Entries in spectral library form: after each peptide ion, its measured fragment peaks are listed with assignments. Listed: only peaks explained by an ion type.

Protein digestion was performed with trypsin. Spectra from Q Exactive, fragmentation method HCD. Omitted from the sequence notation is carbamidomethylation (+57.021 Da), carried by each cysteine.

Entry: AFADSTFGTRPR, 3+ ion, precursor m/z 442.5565
[120.081]=957 = immonium F|[159.076]=49 = int. GT|[175.118]=194 = y1|[187.071]=41 = int. AD|[191.117]=499 = a2|[219.112]=157 = b2
[272.171]=262 = y2|[417.730]=43 = y7^2|[461.246]=439 = y8^2|[518.760]=307 = y9^2|[545.271]=49 = y10-H2O^2|[554.278]=999 = y10^2
[569.313]=49 = y5-NH3|[627.811]=90 = y11^2
Estimated confidence: 99%